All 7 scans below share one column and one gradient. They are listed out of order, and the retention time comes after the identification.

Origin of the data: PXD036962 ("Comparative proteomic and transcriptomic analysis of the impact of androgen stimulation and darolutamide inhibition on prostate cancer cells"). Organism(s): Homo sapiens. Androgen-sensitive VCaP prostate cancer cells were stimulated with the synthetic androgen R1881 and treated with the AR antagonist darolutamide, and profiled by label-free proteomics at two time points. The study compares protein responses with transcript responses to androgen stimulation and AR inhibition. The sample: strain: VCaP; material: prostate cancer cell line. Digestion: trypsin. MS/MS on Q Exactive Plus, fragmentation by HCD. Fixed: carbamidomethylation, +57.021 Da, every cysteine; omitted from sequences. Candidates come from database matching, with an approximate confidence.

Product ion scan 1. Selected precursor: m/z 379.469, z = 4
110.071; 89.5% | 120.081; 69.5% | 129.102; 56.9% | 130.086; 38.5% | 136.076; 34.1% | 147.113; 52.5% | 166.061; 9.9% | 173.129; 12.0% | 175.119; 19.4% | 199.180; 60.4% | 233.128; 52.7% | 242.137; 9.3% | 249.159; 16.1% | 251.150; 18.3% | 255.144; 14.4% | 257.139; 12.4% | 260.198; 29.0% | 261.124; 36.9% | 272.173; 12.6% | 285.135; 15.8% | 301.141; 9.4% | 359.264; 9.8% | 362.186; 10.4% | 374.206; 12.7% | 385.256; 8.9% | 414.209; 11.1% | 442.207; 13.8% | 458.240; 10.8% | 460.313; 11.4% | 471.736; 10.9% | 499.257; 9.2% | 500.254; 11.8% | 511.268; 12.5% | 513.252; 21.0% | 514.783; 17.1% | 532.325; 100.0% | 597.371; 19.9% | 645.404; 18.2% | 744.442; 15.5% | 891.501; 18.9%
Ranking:
* LPYIHFFHTVLK (99%)
Peak annotations:
110.07	Imm-H
120.08	Imm-F
129.10	y(1)-H2O
130.09	y(1)-NH3
136.08	Imm-Y
147.11	y(1)
233.13	internal-PY-CO
251.15	internal-IH
257.14	internal-HF-CO
260.20	y(2)
261.12	internal-PY
285.14	internal-HF
359.26	y(3)
374.21	b(3)
460.31	y(4)
511.27	internal-PYIH
514.78	y(8)(2+)
597.37	y(5)
744.44	y(6)
891.50	y(7)
tR = 70.1 min

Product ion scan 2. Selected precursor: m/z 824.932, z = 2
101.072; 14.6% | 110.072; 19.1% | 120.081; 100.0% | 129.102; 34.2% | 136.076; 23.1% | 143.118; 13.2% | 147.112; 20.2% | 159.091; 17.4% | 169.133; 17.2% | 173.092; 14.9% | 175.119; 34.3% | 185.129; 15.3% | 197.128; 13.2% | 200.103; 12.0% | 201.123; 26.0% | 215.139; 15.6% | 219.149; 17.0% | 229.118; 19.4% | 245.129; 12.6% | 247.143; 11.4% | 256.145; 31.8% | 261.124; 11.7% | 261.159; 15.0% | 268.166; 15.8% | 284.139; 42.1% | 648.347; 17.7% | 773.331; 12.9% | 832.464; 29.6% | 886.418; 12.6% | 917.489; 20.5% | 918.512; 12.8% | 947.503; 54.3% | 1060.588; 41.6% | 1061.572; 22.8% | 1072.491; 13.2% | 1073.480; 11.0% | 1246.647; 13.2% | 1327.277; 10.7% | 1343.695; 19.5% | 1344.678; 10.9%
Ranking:
* TGFPWIDAIMTQLR (99%)
Peak annotations:
101.07	Imm-Q
120.08	Imm-F
159.09	Imm-W
175.12	y(1)
648.35	y(5)
832.46	y(7)
947.50	y(8)
1060.59	y(9)
1246.65	y(10)
1343.70	y(11)
tR = 111.8 min

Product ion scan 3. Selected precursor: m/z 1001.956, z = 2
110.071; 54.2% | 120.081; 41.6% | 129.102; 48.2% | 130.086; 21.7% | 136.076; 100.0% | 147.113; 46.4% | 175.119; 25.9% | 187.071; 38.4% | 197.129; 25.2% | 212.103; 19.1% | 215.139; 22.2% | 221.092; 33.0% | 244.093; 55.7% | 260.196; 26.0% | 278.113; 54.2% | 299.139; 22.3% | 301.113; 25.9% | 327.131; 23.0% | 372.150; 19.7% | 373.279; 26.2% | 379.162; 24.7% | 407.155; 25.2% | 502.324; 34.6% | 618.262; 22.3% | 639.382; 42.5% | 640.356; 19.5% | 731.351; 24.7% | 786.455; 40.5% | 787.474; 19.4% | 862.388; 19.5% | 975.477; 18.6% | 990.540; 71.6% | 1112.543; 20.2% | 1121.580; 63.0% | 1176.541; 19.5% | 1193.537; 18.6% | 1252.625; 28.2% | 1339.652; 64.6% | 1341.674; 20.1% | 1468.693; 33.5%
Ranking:
* YGGEGAESMMGFFHELLK (99%)
Peak annotations:
110.07	Imm-H
120.08	Imm-F
129.10	y(1)-H2O
130.09	y(1)-NH3
136.08	Imm-Y
147.11	y(1)
187.07	internal-GE
221.09	b(2)
244.09	internal-GGE
260.20	y(2)
278.11	b(3)
301.11	internal-GGEG
373.28	y(3)
379.16	a(4)
407.16	b(4)
502.32	y(4)
639.38	y(5)
786.46	y(6)
990.54	y(8)
1121.58	y(9)
1252.63	y(10)
1339.65	y(11)
1468.69	y(12)
tR = 95.3 min

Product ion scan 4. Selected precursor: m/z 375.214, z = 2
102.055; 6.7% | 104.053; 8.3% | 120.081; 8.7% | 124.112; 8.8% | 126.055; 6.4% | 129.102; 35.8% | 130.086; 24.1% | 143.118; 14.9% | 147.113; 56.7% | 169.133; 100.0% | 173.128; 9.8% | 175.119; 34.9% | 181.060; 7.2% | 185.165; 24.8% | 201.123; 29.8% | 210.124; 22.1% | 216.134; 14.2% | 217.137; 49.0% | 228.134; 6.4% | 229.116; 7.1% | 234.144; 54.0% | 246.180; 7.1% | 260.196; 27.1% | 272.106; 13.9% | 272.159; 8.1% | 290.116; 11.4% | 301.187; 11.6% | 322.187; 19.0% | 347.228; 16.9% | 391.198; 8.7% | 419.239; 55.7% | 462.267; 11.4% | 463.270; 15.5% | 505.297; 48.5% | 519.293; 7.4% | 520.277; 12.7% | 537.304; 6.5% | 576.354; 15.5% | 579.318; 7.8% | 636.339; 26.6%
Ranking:
* LMSAISK (99%)
Peak annotations:
104.05	Imm-M
129.10	y(1)-H2O
130.09	y(1)-NH3
147.11	y(1)
201.12	y(4)-NH3(2+)
216.13	y(2)-H2O
217.14	a(2)
234.14	y(2)
272.11	internal-MSA-H2O
272.16	internal-SAI
290.12	internal-MSA
347.23	y(3)
505.30	y(5)
636.34	y(6)
tR = 33.0 min

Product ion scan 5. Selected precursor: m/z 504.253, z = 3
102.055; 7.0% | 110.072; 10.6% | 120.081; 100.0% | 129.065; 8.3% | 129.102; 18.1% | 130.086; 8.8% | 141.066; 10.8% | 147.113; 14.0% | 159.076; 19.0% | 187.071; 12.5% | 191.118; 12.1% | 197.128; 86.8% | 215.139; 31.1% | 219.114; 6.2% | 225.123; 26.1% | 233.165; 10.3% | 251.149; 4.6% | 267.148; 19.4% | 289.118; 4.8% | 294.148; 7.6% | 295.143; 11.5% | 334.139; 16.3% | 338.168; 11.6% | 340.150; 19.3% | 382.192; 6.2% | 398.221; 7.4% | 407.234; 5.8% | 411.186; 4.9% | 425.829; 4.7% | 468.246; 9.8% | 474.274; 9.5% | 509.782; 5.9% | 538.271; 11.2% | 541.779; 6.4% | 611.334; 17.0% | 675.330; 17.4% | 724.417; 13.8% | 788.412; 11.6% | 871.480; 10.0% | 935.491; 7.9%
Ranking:
* ELDAFFLHMLM[Oxidation]K (98%)
Peak annotations:
102.06	a(1)
110.07	Imm-H
120.08	Imm-F
129.10	y(1)-H2O
130.09	y(1)-NH3
147.11	y(1)
159.08	internal-DA-CO
187.07	internal-DA
191.12	internal-AF-CO
215.14	a(2)
219.11	internal-AF
225.12	b(2)-H2O
251.15	internal-LH
267.15	internal-FF-CO
294.15	y(2)
295.14	internal-FF
334.14	internal-DAF
338.17	y(5)(2+)
340.15	b(3)-H2O
382.19	internal-LHM
398.22	internal-FLH
407.23	y(3)
411.19	b(4)-H2O
468.25	y(7)(2+)
474.27	y(4)-CH4SO
509.78	y(8)-CH4SO(2+)
538.27	y(4)
541.78	y(8)(2+)
611.33	y(5)-CH4SO
675.33	y(5)
724.42	y(6)-CH4SO
788.41	y(6)
871.48	y(7)-CH4SO
935.49	y(7)
tR = 94.1 min

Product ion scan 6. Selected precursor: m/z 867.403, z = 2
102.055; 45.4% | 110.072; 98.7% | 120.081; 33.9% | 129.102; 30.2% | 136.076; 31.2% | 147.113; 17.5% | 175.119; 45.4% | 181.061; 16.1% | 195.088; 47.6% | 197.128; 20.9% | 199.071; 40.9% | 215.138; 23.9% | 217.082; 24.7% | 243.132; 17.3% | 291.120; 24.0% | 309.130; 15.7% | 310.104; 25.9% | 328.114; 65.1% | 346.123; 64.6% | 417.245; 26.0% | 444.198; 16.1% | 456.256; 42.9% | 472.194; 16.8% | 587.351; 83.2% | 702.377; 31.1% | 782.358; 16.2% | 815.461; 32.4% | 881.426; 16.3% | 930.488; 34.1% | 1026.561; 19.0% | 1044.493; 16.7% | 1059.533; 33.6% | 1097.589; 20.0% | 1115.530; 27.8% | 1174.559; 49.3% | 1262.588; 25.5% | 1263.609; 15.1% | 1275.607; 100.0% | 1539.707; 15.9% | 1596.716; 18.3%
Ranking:
* HGNYFAYVQMFNSR (90%)
Peak annotations:
110.07	Imm-H
120.08	Imm-F
136.08	Imm-Y
175.12	y(1)
195.09	b(2)
291.12	b(3)-H2O
309.13	b(3)
444.20	a(4)
472.19	b(4)
782.36	y(6)
881.43	y(7)
1044.49	y(8)
1115.53	y(9)
1262.59	y(10)
1539.71	y(12)
1596.72	y(13)
Likely co-fragmented peptide: ESEITDEDIDGILER [z=2] - b(2) 217.08, b(3) 346.12, y(3) 417.25, y(5) 587.35, y(6) 702.38, y(7) 815.46, y(8) 930.49, y(9) 1059.53, y(10) 1174.56, y(11) 1275.61
tR = 69.8 min

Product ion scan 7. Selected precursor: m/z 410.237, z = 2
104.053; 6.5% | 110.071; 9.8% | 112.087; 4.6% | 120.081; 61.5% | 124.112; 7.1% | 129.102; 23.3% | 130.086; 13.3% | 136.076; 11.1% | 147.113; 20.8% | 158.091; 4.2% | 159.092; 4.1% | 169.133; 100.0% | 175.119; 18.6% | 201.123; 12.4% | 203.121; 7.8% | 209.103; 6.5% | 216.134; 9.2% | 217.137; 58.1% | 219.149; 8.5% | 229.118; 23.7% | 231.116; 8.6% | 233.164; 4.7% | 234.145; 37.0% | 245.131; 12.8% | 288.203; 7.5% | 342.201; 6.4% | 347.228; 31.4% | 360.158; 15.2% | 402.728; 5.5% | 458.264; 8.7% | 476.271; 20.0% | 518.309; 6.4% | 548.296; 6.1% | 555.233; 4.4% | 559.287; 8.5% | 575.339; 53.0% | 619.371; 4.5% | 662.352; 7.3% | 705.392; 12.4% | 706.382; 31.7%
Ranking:
* LMVELSK (95%)
Peak annotations:
104.05	Imm-M
129.10	y(1)-H2O
130.09	y(1)-NH3
147.11	y(1)
201.12	internal-LS
203.12	internal-MV-CO
216.13	y(2)-H2O
217.14	a(2)
229.12	internal-VE
231.12	internal-MV
234.15	y(2)
245.13	b(2)
342.20	internal-VEL
347.23	y(3)
360.16	internal-MVE
458.26	y(4)-H2O
476.27	y(4)
575.34	y(5)
706.38	y(6)
tR = 49.7 min